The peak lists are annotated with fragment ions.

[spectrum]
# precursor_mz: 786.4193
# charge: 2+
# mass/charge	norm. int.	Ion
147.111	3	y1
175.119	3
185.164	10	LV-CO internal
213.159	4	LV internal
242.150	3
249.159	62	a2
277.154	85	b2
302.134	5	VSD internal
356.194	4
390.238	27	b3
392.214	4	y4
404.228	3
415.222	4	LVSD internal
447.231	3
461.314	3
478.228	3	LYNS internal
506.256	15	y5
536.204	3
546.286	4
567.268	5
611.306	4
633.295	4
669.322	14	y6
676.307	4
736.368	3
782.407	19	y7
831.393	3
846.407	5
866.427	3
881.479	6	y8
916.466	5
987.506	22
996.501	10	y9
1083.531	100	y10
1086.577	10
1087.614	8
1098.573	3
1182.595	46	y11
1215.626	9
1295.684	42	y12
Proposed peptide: LYLVSDVLYNSSAK
Confidence: confident
Lower-ranked matches: none found
Mods: none
Formula: C72H114N16O23
Calculated mass: 1570.8243 Da
Error: -0.1 ppm
Cleavages seen: 10 of 13
From protein: U2 snRNP-associated SURP motif-containing protein (U2SURP, O15042)
Location: 595-608
Stretches of unproven order: L1-Y2, S11-A13

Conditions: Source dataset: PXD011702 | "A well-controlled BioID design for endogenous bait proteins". Organism(s): Homo sapiens. Sample details: strain: HCT116; material: cells; treatment: doxorubicin and biotin; dose: doxorubicin 1 µM; biotin 50 µM; time: 24 h; medium: McCoy's 5A with dialyzed FBS; extract: streptavidin enrichment of biotinylated proteins. Enzyme used for proteolysis: trypsin. Instrument of acquisition: Q Exactive. The software merged each recognised isotope cluster into one peak at charge 1.